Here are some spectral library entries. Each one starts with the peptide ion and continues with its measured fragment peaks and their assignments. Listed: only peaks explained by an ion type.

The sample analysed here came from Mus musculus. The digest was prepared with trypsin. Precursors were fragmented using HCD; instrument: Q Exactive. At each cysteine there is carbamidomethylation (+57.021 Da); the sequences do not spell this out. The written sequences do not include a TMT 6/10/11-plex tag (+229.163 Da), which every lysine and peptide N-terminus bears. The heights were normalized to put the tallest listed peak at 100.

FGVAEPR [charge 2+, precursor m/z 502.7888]
(102.055) 4 = immonium E, (112.087) 6 = immonium R-NH3, (120.081) 1 = immonium F, (157.108) 2 = y1-H2O, (158.092) 9 = y1-NH3, (175.119) 43 = y1, (201.086) 1 = AE internal, (230.170) 29 = whole tag, (254.161) 5 = y2-H2O, (255.144) 25 = y2-NH3
(272.171) 100 = y2, (349.243) 6 = a1, (377.238) 8 = b1, (434.259) 14 = b2, (472.250) 2 = y4, (505.333) 11 = a3, (533.327) 28 = b3, (576.370) 4 = a4, (604.364) 28 = b4, (628.340) 6 = y6
(705.411) 13 = a5, (733.406) 25 = b5
Match probability: 99%

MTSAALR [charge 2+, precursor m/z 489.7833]
(112.087) 13 = immonium R-NH3, (157.108) 4 = y1-H2O, (157.133) 7 = AL-CO internal, (158.092) 29 = y1-NH3, (175.119) 100 = y1, (185.128) 5 = AL internal, (230.170) 63 = whole tag, (271.176) 17 = y2-NH3, (331.161) 4 = TSAA internal, (333.215) 10 = a1
(342.213) 5 = y3-NH3, (361.210) 16 = b1, (462.258) 6 = b2, (480.776) 6 = precursor-H2O 2+, (517.309) 7 = y5, (531.279) 6 = b3-H2O, (549.289) 22 = b3, (592.331) 11 = a4, (618.356) 17 = y6, (620.326) 59 = b4
(663.368) 10 = a5, (691.363) 61 = b5, (804.446) 5 = b6
Match probability: 99%

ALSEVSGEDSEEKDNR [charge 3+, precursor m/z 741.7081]
(102.055) 7 = immonium E, (112.087) 6 = immonium R-NH3, (158.092) 4 = y1-NH3, (175.119) 21 = y1, (217.082) 5 = SE internal, (230.170) 49 = whole tag, (272.135) 17 = y2-NH3, (273.212) 12 = a1, (289.161) 100 = y2, (301.207) 30 = b1
(381.226) 6 = y4 2+, (386.295) 4 = a2, (414.290) 14 = b2, (445.747) 5 = y5 2+, (473.291) 3 = KD internal, (501.322) 9 = b3, (553.784) 25 = y7 2+, (611.297) 4 = y8 2+, (630.365) 30 = b4, (729.433) 13 = b5
(736.038) 7 = precursor-NH3 3+, (797.383) 3 = y12 2+, (816.466) 6 = b6, (873.480) 3 = b7, (967.981) 10 = b14 2+, (968.483) 23 = b14 2+ iso1, (1002.525) 4 = b8, (1106.562) 4 = y7, (1117.555) 12 = b9, (1494.682) 3 = y11
(1495.689) 4 = y11 iso1
Match probability: 99%

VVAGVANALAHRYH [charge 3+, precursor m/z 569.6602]
(110.071) 56 = immonium H, (112.087) 4 = immonium R-NH3, (136.075) 9 = immonium Y, (230.170) 100 = whole tag, (301.243) 11 = a1, (329.238) 15 = b1, (428.306) 6 = b2, (499.343) 6 = b3, (556.365) 16 = b4, (655.432) 20 = b5
(726.470) 14 = b6, (840.511) 8 = b7, (911.550) 6 = b8
Match probability: 99%

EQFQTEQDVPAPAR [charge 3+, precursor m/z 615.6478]
(101.071) 16 = immonium Q, (102.055) 13 = immonium E, (120.081) 42 = immonium F, (141.102) 12 = PA-CO internal, (158.092) 4 = y1-NH3, (169.097) 17 = PA internal, (175.119) 24 = y1, (203.102) 6 = TE-CO internal, (213.086) 6 = TE-H2O internal, (230.170) 79 = whole tag
(231.097) 8 = TE internal, (244.092) 12 = QD internal, (256.152) 10 = y5 2+, (326.181) 28 = y3-NH3, (343.208) 22 = y3, (359.212) 17 = b1, (414.244) 8 = y4, (487.270) 55 = b2, (494.271) 9 = y5-NH3, (511.298) 100 = y5
(606.343) 14 = a3, (610.366) 28 = y6, (634.338) 33 = b3, (725.392) 11 = y7, (734.402) 9 = a4, (762.396) 30 = b4, (835.447) 4 = y8-H2O, (836.425) 4 = y8-NH3, (845.433) 8 = b5-H2O, (853.450) 9 = y8
(863.443) 11 = b5, (964.486) 4 = y9-H2O, (992.487) 8 = b6, (1083.540) 4 = y10, (1235.571) 8 = b8
Match probability: 99%